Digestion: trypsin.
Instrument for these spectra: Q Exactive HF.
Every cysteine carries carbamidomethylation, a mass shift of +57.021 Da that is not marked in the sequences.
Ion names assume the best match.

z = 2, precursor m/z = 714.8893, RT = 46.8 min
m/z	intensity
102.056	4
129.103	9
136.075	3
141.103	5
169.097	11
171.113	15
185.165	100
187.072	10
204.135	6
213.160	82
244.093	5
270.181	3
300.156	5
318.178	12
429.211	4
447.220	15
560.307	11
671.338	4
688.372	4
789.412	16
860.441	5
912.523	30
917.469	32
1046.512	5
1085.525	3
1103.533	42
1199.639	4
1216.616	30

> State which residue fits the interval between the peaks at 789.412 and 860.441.
Between the peaks lies a gap of 71.029, matching alanine (A), for which the residue mass is 71.037.

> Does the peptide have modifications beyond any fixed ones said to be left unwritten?
No reportable modification.

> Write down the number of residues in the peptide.
Length: 14 residues.

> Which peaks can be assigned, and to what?
185.165: a2
213.160: b2
1103.533: y11
917.469: y9
1216.616: y12
789.412: y7
171.113: internal LG
447.220: y4
318.178: y3
560.307: y5
187.072: internal GE
129.103: y1-H2O
204.135: y2
860.441: y8
1046.512: y10
244.093: internal EN
300.156: internal LGE
429.211: y4-H2O
102.056: Imm-E
671.338: y6-NH3
1085.525: y11-H2O
270.181: internal VLG

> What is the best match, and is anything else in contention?
LVLGEGATQLENGK (confidence 99%)

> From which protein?
Fibronectin type III (MLI01_16140, A0A4Y4B7G3, Microbacterium maritypicum), residues 1115 to 1128.

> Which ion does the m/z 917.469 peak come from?
The ion at m/z 917.469 is y9, corresponding to the last 9 residues (GATQLENGK), charge 1+.

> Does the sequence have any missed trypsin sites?
The peptide contains none.

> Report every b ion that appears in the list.
b2.